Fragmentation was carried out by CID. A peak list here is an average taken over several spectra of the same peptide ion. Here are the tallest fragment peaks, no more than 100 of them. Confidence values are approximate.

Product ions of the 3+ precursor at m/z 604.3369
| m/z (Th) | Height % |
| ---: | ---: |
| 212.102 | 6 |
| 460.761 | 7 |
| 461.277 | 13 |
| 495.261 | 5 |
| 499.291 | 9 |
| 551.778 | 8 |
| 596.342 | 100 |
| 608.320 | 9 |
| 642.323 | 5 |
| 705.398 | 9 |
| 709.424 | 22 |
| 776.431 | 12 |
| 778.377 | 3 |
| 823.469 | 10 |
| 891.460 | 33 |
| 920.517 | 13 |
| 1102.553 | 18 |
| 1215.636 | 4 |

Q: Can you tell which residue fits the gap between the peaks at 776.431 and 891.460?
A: The match is aspartate (D): gap 115.029, residue mass 115.027.

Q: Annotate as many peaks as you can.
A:
* 499.291 = y4
* 596.342 = y5 +P
* 709.424 = y6 +L
* 823.469 = y7 +N
* 920.517 = y8 +P
* 460.761 = y8++
* 461.277 = b4
* 705.398 = b6 +PF
* 776.431 = b7 +A
* 891.460 = b8 +D
* 1102.553 = b10 +PN
* 551.778 = b10++
* 1215.636 = b11 +L
* 608.320 = b11++
* 212.102 = internal-PN

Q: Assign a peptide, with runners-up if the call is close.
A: IHPLPFADPNLPVQPR
Chance of being right: 99%
Competing matches: n/a

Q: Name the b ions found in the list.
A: b4, b6, b7, b8, b10 and b11.

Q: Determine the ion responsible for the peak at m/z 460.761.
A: At m/z 460.761: y8++, corresponding to the last 8 residues (PNLPVQPR), charge 2+.

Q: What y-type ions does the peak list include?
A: y4, y5, y6, y7 and y8.